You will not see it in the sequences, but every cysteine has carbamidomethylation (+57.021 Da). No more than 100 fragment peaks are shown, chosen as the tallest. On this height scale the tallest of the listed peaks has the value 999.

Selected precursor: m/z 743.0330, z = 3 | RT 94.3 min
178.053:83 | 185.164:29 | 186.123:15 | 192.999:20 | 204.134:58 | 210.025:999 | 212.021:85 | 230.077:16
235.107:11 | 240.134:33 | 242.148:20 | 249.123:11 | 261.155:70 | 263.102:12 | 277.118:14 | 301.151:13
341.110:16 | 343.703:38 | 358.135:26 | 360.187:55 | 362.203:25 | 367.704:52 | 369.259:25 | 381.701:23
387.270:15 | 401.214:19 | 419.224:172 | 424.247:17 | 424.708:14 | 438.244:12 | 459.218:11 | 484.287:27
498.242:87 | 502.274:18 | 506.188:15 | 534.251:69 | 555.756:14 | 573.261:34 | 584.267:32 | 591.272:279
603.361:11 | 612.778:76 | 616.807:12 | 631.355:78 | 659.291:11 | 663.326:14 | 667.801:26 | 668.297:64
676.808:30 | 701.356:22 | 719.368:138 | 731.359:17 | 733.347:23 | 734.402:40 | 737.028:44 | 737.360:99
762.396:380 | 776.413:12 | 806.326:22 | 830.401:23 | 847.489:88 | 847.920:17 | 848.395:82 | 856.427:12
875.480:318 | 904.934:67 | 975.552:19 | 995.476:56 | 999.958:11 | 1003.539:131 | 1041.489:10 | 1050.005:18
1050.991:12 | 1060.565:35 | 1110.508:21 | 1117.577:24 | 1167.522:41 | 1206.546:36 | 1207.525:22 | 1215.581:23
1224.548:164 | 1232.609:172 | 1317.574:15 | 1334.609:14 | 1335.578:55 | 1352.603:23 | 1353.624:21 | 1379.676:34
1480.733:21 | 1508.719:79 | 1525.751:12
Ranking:
1. VIRDFMIQGGDFEKGN[Deamidated]GTGGK (99%)
PTMs: deamidation on N16 | Elemental formula: C96H151N27O32S | Monoisotopic mass: 2226.0739 Da | Precursor error: +1.5 ppm | Intensity explained: 68% | Bond coverage: 17 of 20 | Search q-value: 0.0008 | Protein's organism: Arabidopsis thaliana | Neutral mass: 2226.077 Da | Residues whose order the peaks leave open: V1-R3, G20-K21
Interpreted peaks:
mz,ion
185.164,a2
186.123,y2-18
204.134,y2
230.077,internal-GGD
235.107,internal-DF-28
242.148,internal-IQ
249.123,internal-FE-28
261.155,y3
263.102,internal-DF
277.118,internal-FE
301.151,internal-KGN[Deamidated]
358.135,internal-QGGD
360.187,y8^2
362.203,y4
369.259,b3
381.701,b6^2
401.214,y5-18
419.224,y5
424.708,y9^2
438.244,b7^2
484.287,b4
498.242,y10^2
502.274,b8^2
534.251,y6
555.756,y11^2
573.261,y7-18
584.267,y12^2
591.272,y7
603.361,a5
612.778,y13^2
616.807,b11^2
631.355,b5
667.801,y14-18^2
668.297,y14-17^2
676.808,y14^2
701.356,y8-18
719.368,y8
733.347,y15^2
734.402,a6
737.028,prec-18^3
737.360,prec-17^3
762.396,b6
830.401,y9-18
847.489,a7
875.480,b7
904.934,b16^2
995.476,y10
1003.539,b8
1060.565,b9
1110.508,y11
1117.577,b10
1167.522,y12
1206.546,y13-18
1207.525,y13-17
1215.581,b11-17
1224.548,y13
1232.609,b11
1335.578,y14-17
1352.603,y14
1379.676,b12
1480.733,a13
1508.719,b13

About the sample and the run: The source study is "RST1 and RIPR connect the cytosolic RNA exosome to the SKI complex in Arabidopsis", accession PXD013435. Taxonomy: Arabidopsis thaliana. The sample: strain: Col-0; material: flower buds. Digestion protease: trypsin. The data come from Q Exactive.